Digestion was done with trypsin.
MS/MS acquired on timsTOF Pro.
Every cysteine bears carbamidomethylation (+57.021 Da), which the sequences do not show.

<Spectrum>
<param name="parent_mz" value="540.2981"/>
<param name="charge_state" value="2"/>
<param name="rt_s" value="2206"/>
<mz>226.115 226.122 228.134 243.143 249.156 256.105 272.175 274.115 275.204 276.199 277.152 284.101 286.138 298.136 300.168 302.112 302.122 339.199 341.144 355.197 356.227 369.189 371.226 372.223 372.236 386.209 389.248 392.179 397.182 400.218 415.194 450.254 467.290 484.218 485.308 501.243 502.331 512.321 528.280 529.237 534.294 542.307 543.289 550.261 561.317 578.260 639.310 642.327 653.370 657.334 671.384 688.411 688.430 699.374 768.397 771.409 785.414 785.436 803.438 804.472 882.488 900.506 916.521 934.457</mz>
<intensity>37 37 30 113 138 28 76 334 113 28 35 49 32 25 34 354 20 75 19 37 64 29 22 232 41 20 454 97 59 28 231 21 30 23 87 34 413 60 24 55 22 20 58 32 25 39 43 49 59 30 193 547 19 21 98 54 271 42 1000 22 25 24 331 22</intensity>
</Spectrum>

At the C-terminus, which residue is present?
Lysine, i.e. K.

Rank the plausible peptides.
YLDWINKK (near certain)

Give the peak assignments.
275.204 y2
389.248 y3
502.331 y4
688.411 y5
803.438 y6
916.521 y7
277.152 b2
392.179 b3
578.260 b4
372.223 y3-NH3
485.308 y4-NH3
671.384 y5-NH3
785.436 y6-H2O
450.254 y7-NH3 2+
249.156 a2
550.261 a4
228.134 internal IN
243.143 internal NK
272.175 internal WI-CO
274.115 internal DW-CO
300.168 internal WI
302.112 internal DW
356.227 internal INK
415.194 internal LDW
528.280 internal LDWI
529.237 internal DWIN
542.307 internal WINK

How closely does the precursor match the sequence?
A theoretical m/z of 540.2978 puts the error at +0.5 ppm.